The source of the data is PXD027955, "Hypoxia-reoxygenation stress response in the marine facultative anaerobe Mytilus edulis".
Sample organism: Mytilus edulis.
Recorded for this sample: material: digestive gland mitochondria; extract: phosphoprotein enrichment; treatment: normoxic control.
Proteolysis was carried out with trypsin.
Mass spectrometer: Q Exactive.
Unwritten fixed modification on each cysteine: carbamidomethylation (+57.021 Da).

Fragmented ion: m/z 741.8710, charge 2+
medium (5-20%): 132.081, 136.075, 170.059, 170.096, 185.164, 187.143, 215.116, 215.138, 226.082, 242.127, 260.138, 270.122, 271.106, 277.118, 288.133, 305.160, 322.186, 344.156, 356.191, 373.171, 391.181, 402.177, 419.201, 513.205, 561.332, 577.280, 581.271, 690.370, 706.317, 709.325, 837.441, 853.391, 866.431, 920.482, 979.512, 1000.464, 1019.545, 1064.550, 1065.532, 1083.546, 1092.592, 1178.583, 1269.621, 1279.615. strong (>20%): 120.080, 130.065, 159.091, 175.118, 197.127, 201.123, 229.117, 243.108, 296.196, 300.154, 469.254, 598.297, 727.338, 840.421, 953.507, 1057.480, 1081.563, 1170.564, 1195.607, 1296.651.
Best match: WTNQLLEEFFR (confidence 99%)
Mods: none
Calculated monoisotopic mass: 1481.7303 Da
Matched intensity: 54%
Marked peaks: {"120.080": "immonium F", "159.091": "immonium W", "175.118": "y_1", "243.108": "internal NQ", "260.138": "a_2", "270.122": "b_2-H2O", "277.118": "internal EF", "288.133": "b_2", "305.160": "y_2-NH3", "322.186": "y_2", "344.156": "internal TNQ", "356.191": "internal NQL", "402.177": "b_3", "469.254": "y_3", "513.205": "b_4-NH3", "581.271": "y_4-NH3", "598.297": "y_4", "709.325": "y_5-H2O", "727.338": "y_5", "840.421": "y_6", "953.507": "y_7", "1081.563": "y_8", "1178.583": "y_9-NH3", "1195.607": "y_9", "1296.651": "y_10"}
Probable co-eluting peptide: LTVIGFFESVEDK/2 at m/z 742.39, with b_2 215.138, y_3 391.181, y_5 577.280, y_7 853.391, y_8 1000.464, y_9 1057.480, y_10 1170.564